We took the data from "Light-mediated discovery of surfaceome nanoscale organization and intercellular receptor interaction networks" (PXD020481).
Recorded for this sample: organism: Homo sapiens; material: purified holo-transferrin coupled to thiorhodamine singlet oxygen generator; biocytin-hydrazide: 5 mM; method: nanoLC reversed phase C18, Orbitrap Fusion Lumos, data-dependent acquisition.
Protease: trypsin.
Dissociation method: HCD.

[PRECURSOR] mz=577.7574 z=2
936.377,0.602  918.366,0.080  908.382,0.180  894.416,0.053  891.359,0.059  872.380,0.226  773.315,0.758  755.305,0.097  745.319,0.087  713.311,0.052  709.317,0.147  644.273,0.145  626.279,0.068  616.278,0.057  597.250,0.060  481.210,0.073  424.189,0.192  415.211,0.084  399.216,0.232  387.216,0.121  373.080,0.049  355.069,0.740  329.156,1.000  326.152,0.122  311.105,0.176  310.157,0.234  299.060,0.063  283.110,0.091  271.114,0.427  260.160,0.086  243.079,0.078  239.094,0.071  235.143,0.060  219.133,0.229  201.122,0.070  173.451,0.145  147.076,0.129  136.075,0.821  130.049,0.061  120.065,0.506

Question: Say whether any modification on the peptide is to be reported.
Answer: Yes, this peptide carries oxidation on M1.

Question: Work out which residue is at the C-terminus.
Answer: Threonine [T].

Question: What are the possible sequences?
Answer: M(+15.99)YLGYEYVT, 0.99

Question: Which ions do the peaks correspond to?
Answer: 120.065 y1, 136.075 imm. Y, 201.122 y2-18, 219.133 y2, 283.110 a2, 311.105 b2, 424.189 b3, 481.210 b4, 616.278 a5, 644.273 b5, 709.317 b6-64, 713.311 y6-18, 745.319 a6, 755.305 b6-18, 773.315 b6, 872.380 b7-64, 908.382 a7, 918.366 b7-18, 936.377 b7

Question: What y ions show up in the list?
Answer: y1 and y2.